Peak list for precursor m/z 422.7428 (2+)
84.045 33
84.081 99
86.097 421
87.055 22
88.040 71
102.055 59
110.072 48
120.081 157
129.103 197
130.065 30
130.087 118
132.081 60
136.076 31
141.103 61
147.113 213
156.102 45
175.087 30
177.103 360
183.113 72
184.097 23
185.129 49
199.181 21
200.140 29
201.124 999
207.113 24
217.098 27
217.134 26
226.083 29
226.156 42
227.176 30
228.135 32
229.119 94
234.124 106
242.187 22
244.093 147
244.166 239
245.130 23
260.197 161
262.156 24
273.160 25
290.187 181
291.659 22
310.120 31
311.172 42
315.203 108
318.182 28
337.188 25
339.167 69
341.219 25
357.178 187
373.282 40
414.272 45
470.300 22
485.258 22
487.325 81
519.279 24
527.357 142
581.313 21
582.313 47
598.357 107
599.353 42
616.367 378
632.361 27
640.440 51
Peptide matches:
- N[Deamidated]IENLIK 99%
Molecular formula: C37H65N9O13
Monoisotopic mass: 843.4702 Da
Precursor error: +1.0 ppm
Measured neutral mass: 843.471 Da
Order not fixed by the main ion series: N1-I2
Peak identities:
84.045 33 imm E-H2O
84.081 99 imm K-NH3
86.097 421 imm L/I
87.055 22 imm N
88.040 71 a1
102.055 59 imm E
110.072 48 ?
120.081 157 ?
129.103 197 y1-H2O
130.065 30 ?
130.087 118 y1-NH3
132.081 60 ?
136.076 31 ?
141.103 61 ?
147.113 213 y1
156.102 45 ?
175.087 30 ?
177.103 360 ?
183.113 72 ?
184.097 23 ?
185.129 49 ?
199.181 21 int. LI-CO
200.140 29 int. NL-CO
201.124 999 a2
207.113 24 ?
217.098 27 ?
217.134 26 ?
226.083 29 int. EN-H2O
226.156 42 ?
227.176 30 int. LI
228.135 32 int. NL
229.119 94 b2
234.124 106 ?
242.187 22 y2-H2O
244.093 147 int. EN
244.166 239 y4++
245.130 23 ?
260.197 161 y2
262.156 24 ?
273.160 25 ?
290.187 181 ?
291.659 22 ?
310.120 31 ?
311.172 42 ?
315.203 108 ?
318.182 28 ?
337.188 25 ?
339.167 69 int. IEN-H2O
341.219 25 int. NLI
357.178 187 int. IEN
373.282 40 y3
414.272 45 ?
470.300 22 y4-NH3
485.258 22 ?
487.325 81 y4
519.279 24 ?
527.357 142 ?
581.313 21 ?
582.313 47 ?
598.357 107 y5-H2O
599.353 42 y5-H2O isotope
616.367 378 y5
632.361 27 ?
640.440 51 ?

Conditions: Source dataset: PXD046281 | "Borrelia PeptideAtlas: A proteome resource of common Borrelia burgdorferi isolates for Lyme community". The origin of the sample is Borreliella burgdorferi. Recorded for this sample: run type: fraction series; strain: B31-5A4; extract: total proteome, high pH reversed-phase fractionation; fraction: fraction 12.